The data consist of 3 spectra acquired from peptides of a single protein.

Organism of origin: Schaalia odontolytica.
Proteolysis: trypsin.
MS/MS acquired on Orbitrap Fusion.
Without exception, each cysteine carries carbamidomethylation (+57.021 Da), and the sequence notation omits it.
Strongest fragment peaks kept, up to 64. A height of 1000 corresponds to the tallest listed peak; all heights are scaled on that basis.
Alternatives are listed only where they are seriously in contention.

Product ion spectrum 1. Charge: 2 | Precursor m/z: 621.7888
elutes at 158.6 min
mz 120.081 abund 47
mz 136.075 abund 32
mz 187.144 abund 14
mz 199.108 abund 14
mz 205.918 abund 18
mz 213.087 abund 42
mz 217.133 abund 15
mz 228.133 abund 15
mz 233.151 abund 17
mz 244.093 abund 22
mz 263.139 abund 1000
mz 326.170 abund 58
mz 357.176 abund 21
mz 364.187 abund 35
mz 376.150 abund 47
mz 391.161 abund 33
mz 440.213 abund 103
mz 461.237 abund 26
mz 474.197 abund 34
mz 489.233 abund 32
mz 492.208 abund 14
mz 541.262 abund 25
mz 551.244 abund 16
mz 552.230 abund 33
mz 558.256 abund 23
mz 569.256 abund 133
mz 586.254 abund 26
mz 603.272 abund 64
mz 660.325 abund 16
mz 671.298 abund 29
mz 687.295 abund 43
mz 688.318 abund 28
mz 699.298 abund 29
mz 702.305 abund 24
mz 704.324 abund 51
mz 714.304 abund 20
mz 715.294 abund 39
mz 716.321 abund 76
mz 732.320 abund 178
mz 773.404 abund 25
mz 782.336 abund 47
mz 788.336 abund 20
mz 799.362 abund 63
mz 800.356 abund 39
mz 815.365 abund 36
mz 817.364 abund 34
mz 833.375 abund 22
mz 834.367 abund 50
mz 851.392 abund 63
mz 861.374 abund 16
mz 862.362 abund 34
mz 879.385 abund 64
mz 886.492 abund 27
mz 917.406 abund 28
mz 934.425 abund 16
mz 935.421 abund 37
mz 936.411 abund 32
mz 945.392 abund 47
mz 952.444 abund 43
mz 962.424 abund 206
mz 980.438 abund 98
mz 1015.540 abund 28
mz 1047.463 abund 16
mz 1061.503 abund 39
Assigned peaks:
263.14 → y2 +PF
364.19 → y3 +T
376.15 → b3 +YPD
489.23 → b4 +L
603.27 → b5 +N
732.32 → b6 +E
879.39 → b7 +F
980.44 → b8 +T
1061.50 → y9-H2O
586.25 → b5-NH3
714.30 → b6-H2O
715.29 → b6-NH3
861.37 → b7-H2O
862.36 → b7-NH3
962.42 → b8-H2O
461.24 → a4
704.32 → a6
851.39 → a7
952.44 → a8
199.11 → int(TP)
213.09 → int(PD)
228.13 → int(LN)
244.09 → int(NE)
326.17 → int(PDL)
357.18 → int(LNE)
391.16 → int(NEF)
440.21 → int(PDLN)
492.21 → int(NEFT)
569.26 → int(PDLNE)
716.32 → int(PDLNEF)
120.08 → Imm-F
136.08 → Imm-Y
Sequences that fit:
#1 YPDLNEFTPF (99%)

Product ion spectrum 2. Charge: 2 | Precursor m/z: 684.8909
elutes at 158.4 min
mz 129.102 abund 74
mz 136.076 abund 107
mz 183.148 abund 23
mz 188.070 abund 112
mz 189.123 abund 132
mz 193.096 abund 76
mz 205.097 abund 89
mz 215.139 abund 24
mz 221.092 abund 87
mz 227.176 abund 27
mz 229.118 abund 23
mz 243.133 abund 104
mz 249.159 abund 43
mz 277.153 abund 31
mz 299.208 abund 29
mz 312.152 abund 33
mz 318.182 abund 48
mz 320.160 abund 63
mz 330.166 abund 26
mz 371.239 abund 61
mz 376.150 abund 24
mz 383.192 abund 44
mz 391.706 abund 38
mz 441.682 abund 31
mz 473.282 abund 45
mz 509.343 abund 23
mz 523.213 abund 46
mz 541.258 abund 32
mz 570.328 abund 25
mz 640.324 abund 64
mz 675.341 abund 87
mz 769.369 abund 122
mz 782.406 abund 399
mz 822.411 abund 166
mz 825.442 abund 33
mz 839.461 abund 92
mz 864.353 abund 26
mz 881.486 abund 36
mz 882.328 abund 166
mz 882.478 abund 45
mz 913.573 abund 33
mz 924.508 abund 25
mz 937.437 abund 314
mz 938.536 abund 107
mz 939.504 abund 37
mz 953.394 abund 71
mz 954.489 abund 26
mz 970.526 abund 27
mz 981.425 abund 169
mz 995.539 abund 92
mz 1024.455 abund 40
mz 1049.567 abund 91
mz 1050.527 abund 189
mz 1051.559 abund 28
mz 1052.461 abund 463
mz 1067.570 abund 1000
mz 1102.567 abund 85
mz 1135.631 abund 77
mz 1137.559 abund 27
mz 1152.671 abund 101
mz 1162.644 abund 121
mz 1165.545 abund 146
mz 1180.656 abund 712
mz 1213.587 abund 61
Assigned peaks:
189.12 → y2 +LG
299.21 → b3 +GKL
509.34 → b5 +PI
839.46 → b8 +NSE
938.54 → b9 +V
1067.57 → b10 +E
1180.66 → b11 +I
1049.57 → b10-H2O
1162.64 → b11-H2O
541.26 → int(PINSE)
Sequences that fit:
#1 GKLPINSEVEILG (99%)

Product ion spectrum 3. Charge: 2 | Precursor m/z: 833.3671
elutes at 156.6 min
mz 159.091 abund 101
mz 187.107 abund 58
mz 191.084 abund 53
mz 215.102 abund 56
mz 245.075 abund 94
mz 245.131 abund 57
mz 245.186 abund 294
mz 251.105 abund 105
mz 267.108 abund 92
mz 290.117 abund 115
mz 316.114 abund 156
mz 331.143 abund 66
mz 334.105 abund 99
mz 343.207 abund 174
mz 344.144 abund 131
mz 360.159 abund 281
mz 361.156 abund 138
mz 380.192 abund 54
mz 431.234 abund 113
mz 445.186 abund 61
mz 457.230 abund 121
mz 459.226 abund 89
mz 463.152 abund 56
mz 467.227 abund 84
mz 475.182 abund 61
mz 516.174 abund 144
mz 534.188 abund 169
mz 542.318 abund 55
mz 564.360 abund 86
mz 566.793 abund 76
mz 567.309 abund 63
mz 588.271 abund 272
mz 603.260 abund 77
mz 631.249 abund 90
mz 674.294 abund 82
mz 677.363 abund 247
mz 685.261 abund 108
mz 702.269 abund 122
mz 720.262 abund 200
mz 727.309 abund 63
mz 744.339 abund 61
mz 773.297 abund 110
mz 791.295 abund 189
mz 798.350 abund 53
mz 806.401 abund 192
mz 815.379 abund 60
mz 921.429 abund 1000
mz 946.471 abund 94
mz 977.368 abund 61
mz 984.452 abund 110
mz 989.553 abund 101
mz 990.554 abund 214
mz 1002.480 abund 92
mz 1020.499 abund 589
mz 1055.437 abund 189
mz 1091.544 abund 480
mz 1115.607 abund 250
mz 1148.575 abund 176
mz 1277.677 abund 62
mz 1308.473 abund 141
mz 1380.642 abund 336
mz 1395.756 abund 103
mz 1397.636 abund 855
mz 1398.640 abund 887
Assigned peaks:
245.19 → y2 +LL
946.47 → y9
334.11 → b3 +SMD
463.15 → b4 +E
534.19 → b5 +A
720.26 → b6 +W
791.30 → b7 +A
977.37 → b9 +GE
1308.47 → b12 +NCG
516.17 → b5-H2O
773.30 → b7-H2O
191.08 → a2
159.09 → Imm-W
Sequences that fit:
#1 SMDEAWAGENCGLLL (99%)

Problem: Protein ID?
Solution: Elongation factor Tu (tuf, A0A6N2SEV4).

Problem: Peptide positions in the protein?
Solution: YPDLNEFTPF (40-49), GKLPINSEVEILG (237-249), SMDEAWAGENCGLLL (267-281).

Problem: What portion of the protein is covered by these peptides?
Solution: 10% of the sequence (38 out of 396 residues).